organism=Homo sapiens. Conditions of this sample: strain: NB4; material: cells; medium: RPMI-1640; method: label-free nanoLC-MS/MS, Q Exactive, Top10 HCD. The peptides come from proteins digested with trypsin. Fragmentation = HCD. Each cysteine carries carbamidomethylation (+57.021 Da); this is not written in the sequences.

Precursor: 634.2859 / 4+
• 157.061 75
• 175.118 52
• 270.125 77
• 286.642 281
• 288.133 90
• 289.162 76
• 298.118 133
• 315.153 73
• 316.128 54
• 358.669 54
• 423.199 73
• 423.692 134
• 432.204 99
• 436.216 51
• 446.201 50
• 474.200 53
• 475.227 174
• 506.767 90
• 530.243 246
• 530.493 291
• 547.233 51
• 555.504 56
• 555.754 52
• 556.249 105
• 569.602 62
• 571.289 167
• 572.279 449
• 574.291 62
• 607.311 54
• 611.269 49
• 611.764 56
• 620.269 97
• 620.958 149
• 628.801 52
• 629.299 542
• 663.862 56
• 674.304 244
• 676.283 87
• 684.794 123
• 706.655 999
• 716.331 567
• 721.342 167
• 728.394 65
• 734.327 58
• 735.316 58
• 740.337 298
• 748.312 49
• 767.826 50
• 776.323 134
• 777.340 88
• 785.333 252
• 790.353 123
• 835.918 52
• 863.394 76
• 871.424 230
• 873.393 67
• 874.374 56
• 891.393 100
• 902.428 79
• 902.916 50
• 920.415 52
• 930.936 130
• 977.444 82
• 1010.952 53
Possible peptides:
1. EWTPCGPHQGQDEGRGPAPGSGTR 0.99
Calculated monoisotopic mass: 2533.1153 Da; Bonds covered: 12 of 23; Protein: Sterile alpha motif domain-containing protein 1 (SAMD1, Q6SPF0); Measured neutral mass: 2533.114 Da; Order taken from the database: E1-W2, H8-Q9, G10-Q11, G14-A18, P19-T23
Fragment ions: 175.118: y(1) +R | 574.291: y(6) | 506.767: y(11)^2+ | 571.289: y(12)^2+ +E | 628.801: y(13)^2+ +D | 721.342: y(15)^2+ +GQ | 569.602: y(17)^3+ +HQ | 902.428: y(18)^2+ +P | 930.936: y(19)^2+ +G | 620.958: y(19)^3+ | 1010.952: y(20)^2+ +C | 674.304: y(20)^3+ | 706.655: y(21)^3+ +P | 530.243: y(21)^4+ | 740.337: y(22)^3+ +T | 555.504: y(22)^4+ | 316.128: b(2) +EW | 547.233: b(9)^2+ | 298.118: b(2)-18 | 288.133: a(2) | 530.493: y(21)^4+ isotope | 555.754: y(22)^4+ isotope